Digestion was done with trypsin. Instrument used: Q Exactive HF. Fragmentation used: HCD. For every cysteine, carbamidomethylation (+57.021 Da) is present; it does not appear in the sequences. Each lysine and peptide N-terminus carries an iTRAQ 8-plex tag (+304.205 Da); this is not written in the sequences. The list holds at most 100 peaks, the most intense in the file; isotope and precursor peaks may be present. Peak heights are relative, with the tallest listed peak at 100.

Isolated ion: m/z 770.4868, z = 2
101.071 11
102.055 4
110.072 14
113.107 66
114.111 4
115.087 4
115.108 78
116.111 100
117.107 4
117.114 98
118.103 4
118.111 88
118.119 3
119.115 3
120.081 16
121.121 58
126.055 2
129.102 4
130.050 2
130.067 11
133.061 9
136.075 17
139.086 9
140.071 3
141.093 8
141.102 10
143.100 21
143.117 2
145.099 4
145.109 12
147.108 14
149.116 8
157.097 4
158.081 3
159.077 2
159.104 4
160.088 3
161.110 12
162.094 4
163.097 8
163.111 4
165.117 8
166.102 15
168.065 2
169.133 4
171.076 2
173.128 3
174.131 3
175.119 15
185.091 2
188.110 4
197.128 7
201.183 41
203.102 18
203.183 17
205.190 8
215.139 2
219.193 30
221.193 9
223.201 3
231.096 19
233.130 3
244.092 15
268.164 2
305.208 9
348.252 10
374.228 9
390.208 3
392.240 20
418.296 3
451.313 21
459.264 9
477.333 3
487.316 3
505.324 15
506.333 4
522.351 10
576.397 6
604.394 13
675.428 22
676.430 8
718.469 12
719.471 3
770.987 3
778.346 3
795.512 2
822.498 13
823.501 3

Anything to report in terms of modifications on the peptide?
No, none to report.

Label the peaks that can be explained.
451.313 y1 +K; 522.351 y2 +A; 718.469 y4 +PV; 392.240 b1 +S; 505.324 b2 +L; 604.394 b3 +V; 675.428 b4 +A; 822.498 b5 +F; 487.316 b2-H2O; 477.333 a2; 576.397 a3; 268.164 PVA internal; 305.208 cleaved tag; 113.107 tag reporter; 114.111 tag reporter; 115.108 tag reporter; 116.111 tag reporter; 117.107 tag reporter; 117.114 tag reporter; 118.103 tag reporter; 118.111 tag reporter; 118.119 tag reporter; 119.115 tag reporter; 121.121 tag reporter; 676.430 b4 iso1; 719.471 y4 iso1; 823.501 b5 iso1

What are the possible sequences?
1. SLVAFPVAK - firm, 99%

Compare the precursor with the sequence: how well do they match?
theoretical_mz=770.4896; error=-3.6 ppm.

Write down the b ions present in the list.
b1, b2, b3, b4 and b5.

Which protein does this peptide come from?
IP08357p (CG18662, Q4V6F5), residues 57 to 65; number of other genes with the same peptide: 1.